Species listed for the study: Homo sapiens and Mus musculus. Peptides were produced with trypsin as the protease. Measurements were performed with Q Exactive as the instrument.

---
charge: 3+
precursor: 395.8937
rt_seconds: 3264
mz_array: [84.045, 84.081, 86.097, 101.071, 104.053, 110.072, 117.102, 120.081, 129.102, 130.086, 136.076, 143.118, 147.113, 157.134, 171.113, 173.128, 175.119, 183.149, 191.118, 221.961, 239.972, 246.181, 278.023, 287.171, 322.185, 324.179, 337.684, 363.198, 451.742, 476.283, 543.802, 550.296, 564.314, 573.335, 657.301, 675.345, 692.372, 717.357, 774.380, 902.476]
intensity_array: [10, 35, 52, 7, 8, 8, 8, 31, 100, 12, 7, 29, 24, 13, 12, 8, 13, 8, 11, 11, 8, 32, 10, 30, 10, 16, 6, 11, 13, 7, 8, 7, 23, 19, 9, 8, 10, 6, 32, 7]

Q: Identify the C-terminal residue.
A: That is lysine (K).

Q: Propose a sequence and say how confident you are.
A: VALKGPQMDVK (99%)

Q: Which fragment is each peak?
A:
y1-H2O	129.102
imm L/I	86.097
imm K-NH3	84.081
y7	774.380
y2	246.181
a2	143.118
y1	147.113
y8^2	451.742
y1-NH3	130.086
b2	171.113
imm Q-NH3	84.045
imm M	104.053
y10^2	543.802
y8	902.476
imm Q	101.071
y6	717.357

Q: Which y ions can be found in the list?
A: y1, y2, y6, y7, y8 and y10.